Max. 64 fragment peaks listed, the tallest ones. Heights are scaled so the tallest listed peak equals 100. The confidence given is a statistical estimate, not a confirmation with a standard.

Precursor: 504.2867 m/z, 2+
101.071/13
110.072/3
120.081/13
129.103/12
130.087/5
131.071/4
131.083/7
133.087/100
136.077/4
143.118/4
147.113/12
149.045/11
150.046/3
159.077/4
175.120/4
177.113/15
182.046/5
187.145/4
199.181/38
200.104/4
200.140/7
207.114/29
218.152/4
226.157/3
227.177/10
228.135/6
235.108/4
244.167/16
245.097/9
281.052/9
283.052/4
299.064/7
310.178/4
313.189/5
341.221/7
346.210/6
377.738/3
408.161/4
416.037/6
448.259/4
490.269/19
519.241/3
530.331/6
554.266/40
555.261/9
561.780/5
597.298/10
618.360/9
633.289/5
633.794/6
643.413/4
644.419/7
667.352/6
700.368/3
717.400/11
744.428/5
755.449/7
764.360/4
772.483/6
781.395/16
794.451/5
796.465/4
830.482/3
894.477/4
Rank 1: LLNLPM(+15.99)YK 99%
PTMs: oxidation on M6
Formula: C47H78N10O12S
Calculated mass: 1006.5521 Da
Backbone bonds with an ion: 6 of 7
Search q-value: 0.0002
Precursor neutral mass: 1006.559 Da
Identified fragments:
mz,ion
129.103,y1-H2O
130.087,y1-NH3
136.077,Imm-Y
147.113,y1
199.181,a2
227.177,b2
310.178,y2
341.221,b3
408.161,internal PM(+15.99)Y
490.269,y4-CH4SO
554.266,y4
667.352,y5
717.400,y6-CH4SO
781.395,y6
830.482,y7-CH4SO
894.477,y7

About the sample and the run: Sample origin: Saccharomyces cerevisiae. The sample: material: mitochondria; genotype: fmp40 deletion; method: Orbitrap Exploris 480, DDA positive mode. Proteins were digested with trypsin. Fragmentation technique: HCD.